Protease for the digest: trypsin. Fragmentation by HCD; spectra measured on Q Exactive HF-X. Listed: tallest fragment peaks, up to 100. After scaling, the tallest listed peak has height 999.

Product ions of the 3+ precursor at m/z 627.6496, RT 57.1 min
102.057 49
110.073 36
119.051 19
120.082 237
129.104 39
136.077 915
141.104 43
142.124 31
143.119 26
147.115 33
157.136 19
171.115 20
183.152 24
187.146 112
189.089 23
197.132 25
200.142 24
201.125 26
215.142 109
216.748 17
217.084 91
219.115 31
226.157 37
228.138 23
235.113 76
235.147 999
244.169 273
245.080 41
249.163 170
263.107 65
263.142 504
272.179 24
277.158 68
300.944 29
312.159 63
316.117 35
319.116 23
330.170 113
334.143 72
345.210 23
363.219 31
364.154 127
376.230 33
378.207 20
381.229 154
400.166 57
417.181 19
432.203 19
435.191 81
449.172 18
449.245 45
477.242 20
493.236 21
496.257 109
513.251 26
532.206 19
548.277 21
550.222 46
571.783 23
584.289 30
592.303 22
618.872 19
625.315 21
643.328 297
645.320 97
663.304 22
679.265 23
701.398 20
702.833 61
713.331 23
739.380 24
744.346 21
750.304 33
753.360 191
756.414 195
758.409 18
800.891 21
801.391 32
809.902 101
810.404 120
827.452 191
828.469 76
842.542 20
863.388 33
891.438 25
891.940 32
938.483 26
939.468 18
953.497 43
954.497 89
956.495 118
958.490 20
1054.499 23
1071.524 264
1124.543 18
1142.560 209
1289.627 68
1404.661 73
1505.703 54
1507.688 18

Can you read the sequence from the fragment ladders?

In neutral form, the 3+ precursor at m/z 627.6496 has a mass of 1879.927 Da.

y series | from C-terminus | start H2O + H+ (19.018):
y1 147.115: +128.097 = K
y2 244.169: +97.054 = P
y3 381.229: +137.060 = H
y4 496.257: +115.028 = D
y5 643.328: +147.071 = F
y6 756.414: +113.086 = L/I
y7 827.452: +71.038 = A
y8 956.495: +129.043 = E
y9 1071.524: +115.029 = D
y10 1142.560: +71.036 = A
y11 1289.627: +147.067 = F
y12 1404.661: +115.034 = D
y13 1505.703: +101.042 = T
Subtract the last y ion from the whole peptide (MH+): 375.23 = an open gap

We read the b series from the N-terminus, starting from a proton (1.007):
b2 263.142: +262.135 = maybe V + Y; order not shown
b3 376.230: +113.088 = L/I
b5 592.303: +216.073 = maybe D + T, or E + S; order not shown
b6 739.380: +147.077 = F

What the steps support is (262.135 Da)LTDFADEALFDHPK; they leave the rest open. Any L could be I.

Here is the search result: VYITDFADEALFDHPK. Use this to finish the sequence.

VY accounts for the 262.135 gap (calc. 262.132).
The peptide's calculated mass is 1879.899 Da.

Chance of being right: 99%
Interpreted peaks:
102.057 immonium E
110.073 immonium H
120.082 immonium F
129.104 y1-H2O
136.077 immonium Y
147.115 y1
187.146 internal IT-CO
189.089 internal TD-CO
197.132 internal IT-H2O
215.142 internal IT
217.084 internal TD
219.115 internal FA
226.157 y2-H2O
235.147 a2
244.169 y2
245.080 internal DE
249.163 internal YI-CO
263.107 internal DF
263.142 b2
277.158 internal YI
312.159 internal ITD-H2O
316.117 internal ADE
330.170 internal ITD
334.143 internal DFA
363.219 y3-H2O
364.154 internal TDF
376.230 b3
378.207 internal YIT
381.229 y3
400.166 internal FDH
435.191 internal TDFA
449.172 internal DFAD
477.242 internal ITDF
493.236 internal YITD
496.257 y4
513.251 internal LFDH
571.783 y10^2
592.303 b5
625.315 y5-H2O
643.328 y5
645.320 y11^2
702.833 y12^2
739.380 b6
744.346 y13-H2O^2
753.360 y13^2
756.414 y6
800.891 y14-H2O^2
801.391 y14-NH3^2
809.902 y14^2
810.404 y14^2 iso1
827.452 y7
891.438 y15^2
891.940 y15^2 iso1
938.483 y8-H2O
939.468 y8-NH3
956.495 y8
1054.499 y9-NH3
1071.524 y9
1124.543 y10-H2O
1142.560 y10
1289.627 y11
1404.661 y12
1505.703 y13